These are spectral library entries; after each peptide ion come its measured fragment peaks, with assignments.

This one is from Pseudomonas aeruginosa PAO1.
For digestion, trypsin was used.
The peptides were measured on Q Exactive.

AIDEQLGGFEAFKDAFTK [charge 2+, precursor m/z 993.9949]
[147.113:8] <y1>,[157.133:18] <a2>,[183.148:9],[185.128:14] <b2>,[211.143:14],[229.118:8] <int. ID>,[245.076:23] <int. DE>,[248.159:20] <y2>
[258.109:6] <int. EQ>,[268.165:7],[282.180:15],[298.138:6],[300.154:21] <b3>,[369.176:13],[373.134:28] <int. DEQ>,[387.185:10]
[395.228:11] <y3>,[401.202:11] <a4>,[429.197:17] <b4>,[444.171:8],[446.222:11],[466.264:16] <y4>,[486.218:9] <int. IDEQ>,[539.241:7] <b5-H2O>
[557.255:29] <b5>,[581.292:15] <y5>,[623.277:6],[670.336:12] <b6>,[697.339:11],[709.385:15] <y6>,[715.866:7] <y13++>,[771.384:9] <y14-NH3++>
[844.415:9] <y15++>,[852.393:7],[856.450:13] <y7>,[901.930:17] <y16++>,[927.490:21] <y8>,[938.147:7],[938.479:12],[938.812:7]
[984.984:7] <prec-H2O++>,[998.456:8],[1056.533:21] <y9>,[1069.491:16],[1081.023:11],[1130.566:8],[1166.086:11],[1168.566:9]
[1203.595:11] <y10>,[1223.120:6],[1223.599:19],[1260.615:26] <y11>,[1273.138:10],[1299.628:7] <y12-H2O>,[1308.654:13],[1317.644:100] <y12>
[1393.676:29],[1406.223:8],[1406.708:34],[1430.727:43] <y13>,[1521.726:8] <b14>,[1541.752:7] <y14-NH3>,[1558.791:7] <y14>,[1739.818:6] <b16>
Assignment confidence: firm, 99%

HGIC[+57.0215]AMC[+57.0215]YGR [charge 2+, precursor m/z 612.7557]
[91.058:5],[96.859:2],[104.053:4] <Imm-M>,[110.071:100] <Imm-H>,[129.102:12],[136.075:8] <Imm-Y>,[138.066:6],[143.118:2]
[167.055:5],[167.093:8] <a2>,[175.119:10] <y1>,[178.053:19],[188.103:4],[195.087:46] <b2>,[198.087:3],[206.030:4]
[210.025:22],[212.040:2],[216.098:5],[216.134:6],[221.084:4],[224.041:4],[232.009:5],[232.140:2] <y2>
[239.094:9],[240.094:4],[241.092:7],[274.120:2] <int. IC[+57.0215]>,[282.119:5],[285.008:5],[287.007:4],[290.160:18] <b3-H2O>
[299.061:8],[301.058:7],[308.171:18] <b3>,[355.069:26],[357.068:49],[358.067:11],[379.242:8],[417.033:2]
[431.231:2],[468.201:5] <b4>,[539.240:2] <b5>,[540.310:2],[555.231:6] <y4>,[584.773:5],[603.746:11] <prec-H2O++>,[603.829:4]
[670.273:4] <b6>,[685.380:10],[686.278:11] <y5>,[744.471:2],[757.309:14] <y6>,[757.460:6],[759.451:11],[845.517:8]
[859.449:2],[860.445:10],[861.441:12],[917.341:41] <y7>,[1008.567:9],[1009.550:4],[1030.425:25] <y8>,[1087.446:64] <y9>
Assignment confidence: firm, 99%

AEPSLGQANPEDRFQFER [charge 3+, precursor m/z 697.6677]
[155.082:12],[157.097:18] <int. PS-CO>,[167.082:16] <int. PS-H2O>,[173.092:42] <a2>,[173.129:6] <int. SL-CO>,[175.119:20] <y1>,[176.020:2],[178.053:8]
[185.092:35] <int. PS>,[201.087:27] <b2>,[201.124:2] <int. SL>,[210.025:12],[223.157:3],[225.042:2],[239.096:3],[251.150:3]
[260.041:3],[280.166:21] <int. PSL-H2O>,[295.104:3],[298.145:2],[298.177:6] <int. PSL>,[355.198:6] <int. PSLG>,[371.173:3],[441.733:9] <y6++>
[483.260:3],[499.252:6] <y7++>,[612.294:13] <y9++>,[625.303:3],[630.975:45] <y16+++>,[631.310:59] <y16+++ isotope>,[648.302:3],[668.333:2]
[669.320:9] <y10++>,[669.819:10] <y10++ isotope>,[680.387:11],[681.369:21],[704.835:26] <y11++>,[726.355:3] <y5>,[760.853:3],[768.859:12] <y12++>
[769.366:16] <y12++ isotope>,[788.864:3] <y13-NH3++>,[797.373:100] <y13++>,[808.331:9],[841.421:2],[845.415:2],[845.905:2],[853.916:66] <y14++>
[860.903:2],[882.468:12] <y6>,[888.436:7] <y15-H2O++>,[888.929:9],[897.432:82] <y15++>,[902.428:9],[912.399:3],[936.953:4] <y16-H2O++>
[937.451:8] <y16-NH3++>,[945.958:97] <y16++>,[1008.444:6],[1009.454:6],[1144.604:8],[1152.559:2],[1206.563:8] <y9-NH3>,[1321.614:2]
Assignment confidence: firm, 99%

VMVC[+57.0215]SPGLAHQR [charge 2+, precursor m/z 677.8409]
[133.044:6] <Imm-C(cam)>,[141.103:12],[154.999:6],[155.118:14],[169.098:10],[171.114:6],[174.005:7],[175.120:11] <y1>
[176.021:6],[178.054:8],[183.114:5],[194.032:5],[198.005:17],[201.124:15],[203.122:29] <a2>,[210.026:9]
[212.042:37],[216.016:5],[226.120:8],[229.119:5],[231.117:42] <b2>,[256.130:3],[260.108:6],[270.182:9]
[272.174:5],[303.179:3] <y2>,[330.186:7] <b3>,[343.211:7],[347.140:3] <int. VC[+57.0215]S>,[389.721:8] <y7++>,[433.238:3] <y8++>,[440.241:7] <y3>
[442.278:16],[453.771:5],[454.271:6],[455.779:7],[511.277:9] <y4>,[539.597:8],[539.932:5],[545.602:21]
[545.937:12],[546.279:5],[562.787:11] <y10++>,[570.337:15],[572.317:13],[641.378:23],[643.362:6],[696.346:5]
[705.347:17],[737.354:4],[744.406:3],[754.341:3],[760.866:6],[776.351:3],[778.436:50] <y7>,[797.468:11]
[809.401:5],[817.902:34],[853.427:5],[865.466:32] <y8>,[910.550:100],[1025.498:39] <y9>,[1053.512:3],[1124.571:24] <y10>
Assignment confidence: firm, 99%

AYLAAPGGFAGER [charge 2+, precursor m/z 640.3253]
[92.017:7],[104.053:6],[110.072:18],[120.081:5] <Imm-F>,[123.988:3],[129.102:15],[136.076:28] <Imm-Y>,[147.113:8]
[160.043:3],[175.119:9] <y1>,[178.053:15],[185.128:9],[187.043:3],[207.113:31] <a2>,[209.139:10],[210.025:47]
[212.041:7],[214.118:11],[217.137:5],[235.107:48] <b2>,[237.135:9],[244.129:12],[249.158:4],[256.165:7] <int. LAA>
[303.170:5],[304.130:11],[306.141:3],[322.140:7],[327.201:6],[343.932:6],[348.191:29] <b3>,[350.192:3]
[374.207:7],[377.182:3],[391.233:3] <a4>,[395.694:8] <y8++>,[396.198:13],[419.228:12] <b4>,[422.761:5],[423.260:9]
[423.762:12],[432.218:3] <y4>,[445.245:5],[629.296:7],[693.331:6] <y7>,[694.329:6],[774.365:8],[790.384:60] <y8>
[791.387:100],[795.385:5],[839.883:3],[840.390:6],[844.520:12],[845.518:31],[861.420:10] <y9>,[862.425:26]
[894.443:5],[901.468:5],[932.459:13] <y10>,[933.460:28],[937.445:5],[938.433:15],[1011.486:3],[1046.535:14]
Assignment confidence: firm, 99%